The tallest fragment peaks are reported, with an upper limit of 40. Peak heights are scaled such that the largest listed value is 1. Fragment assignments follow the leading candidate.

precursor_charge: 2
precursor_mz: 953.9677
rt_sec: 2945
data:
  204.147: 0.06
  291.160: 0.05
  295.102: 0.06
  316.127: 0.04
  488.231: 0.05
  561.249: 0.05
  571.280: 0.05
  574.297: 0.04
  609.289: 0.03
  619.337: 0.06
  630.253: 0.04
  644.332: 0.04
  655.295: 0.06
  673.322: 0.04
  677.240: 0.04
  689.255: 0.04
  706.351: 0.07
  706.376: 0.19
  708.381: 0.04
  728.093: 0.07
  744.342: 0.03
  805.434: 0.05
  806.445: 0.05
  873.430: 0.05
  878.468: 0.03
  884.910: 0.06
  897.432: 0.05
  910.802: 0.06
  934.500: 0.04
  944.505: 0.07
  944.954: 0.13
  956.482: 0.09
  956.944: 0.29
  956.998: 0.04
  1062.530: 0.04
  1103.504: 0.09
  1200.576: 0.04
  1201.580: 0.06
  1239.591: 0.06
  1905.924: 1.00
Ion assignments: 619.337 -> y6, 706.376 -> y7 +S, 805.434 -> y8 +V, 1062.530 -> y11 +EGA, 897.432 -> y18²⁺, 744.342 -> b7, 1201.580 -> b12, 655.295 -> b6-H2O, 944.954 -> parent-H2O²⁺
Ranking:
* ILDDN[+0.9840]TATEGAVSSQLSGK	70%
* ILDDNTATEGAVSSQLSGK with an M+1 precursor	5%
Either deamidation, or the instrument picked a heavier isotope.
Measured neutral mass: 1905.921 Da

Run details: Sample species: Flavobacterium johnsoniae. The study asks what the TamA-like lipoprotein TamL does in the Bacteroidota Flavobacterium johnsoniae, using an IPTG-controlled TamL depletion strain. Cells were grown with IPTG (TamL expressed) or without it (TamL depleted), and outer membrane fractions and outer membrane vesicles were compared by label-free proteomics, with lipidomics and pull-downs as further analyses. Sample conditions: medium: CYE medium. The peptides come from proteins digested with trypsin. Data were collected on timsTOF Pro.